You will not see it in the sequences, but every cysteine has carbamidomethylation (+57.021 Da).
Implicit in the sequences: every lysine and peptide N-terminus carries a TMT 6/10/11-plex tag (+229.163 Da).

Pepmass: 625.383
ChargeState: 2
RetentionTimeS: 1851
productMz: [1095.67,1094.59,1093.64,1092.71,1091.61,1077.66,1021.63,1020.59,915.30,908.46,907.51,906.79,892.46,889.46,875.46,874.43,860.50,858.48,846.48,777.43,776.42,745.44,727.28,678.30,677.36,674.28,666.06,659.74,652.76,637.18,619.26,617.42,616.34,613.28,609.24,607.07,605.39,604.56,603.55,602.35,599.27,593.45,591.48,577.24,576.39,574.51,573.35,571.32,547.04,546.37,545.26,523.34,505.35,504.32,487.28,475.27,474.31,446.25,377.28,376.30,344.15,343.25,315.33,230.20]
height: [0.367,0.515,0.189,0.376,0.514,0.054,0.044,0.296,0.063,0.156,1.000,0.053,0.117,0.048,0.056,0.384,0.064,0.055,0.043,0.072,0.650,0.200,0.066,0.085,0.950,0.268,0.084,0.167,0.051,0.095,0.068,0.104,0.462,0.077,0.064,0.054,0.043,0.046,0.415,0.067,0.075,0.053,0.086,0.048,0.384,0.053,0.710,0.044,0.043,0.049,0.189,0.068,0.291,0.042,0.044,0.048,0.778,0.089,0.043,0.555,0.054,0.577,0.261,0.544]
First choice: LMVTAEK, probability 0.99
Formula: C50[13C]8H102N10[15N]2O15S | Explained intensity: 62% | Species: Mus musculus | Neutral mass: 1248.751 Da | Peptide ends: one end was not made by the enzyme | Order not fixed by the main ion series: none
Annotation: y(6) = 907.51; y(4) = 677.36; b(2) = 474.31; b(3) = 573.35; y(5) = 776.42; b(1) = 343.25; y(1) = 376.30; prec-H2O^2 = 616.34; y(3) = 576.39; b(6) = 874.43; y(2) = 505.35; b(4) = 674.28; a(1) = 315.33; b(5) = 745.44; a(3) = 545.26; y(6) isotope = 908.46; a(2) = 446.25; y(4) isotope = 678.30; y(5) isotope = 777.43; b(6) isotope = 875.46; b(3) isotope = 574.51; y(3) isotope = 577.24; y(6)-H2O = 889.46; b(2) isotope = 475.27; y(2)-H2O = 487.28; a(6) = 846.48; y(1) isotope = 377.28

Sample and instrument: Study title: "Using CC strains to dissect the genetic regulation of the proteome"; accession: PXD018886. Sample species: Mus musculus. The digesting enzyme was trypsin. Data were collected with CID fragmentation on Orbitrap Fusion Lumos. MS2 resolution: low (0.5 m/z tolerance).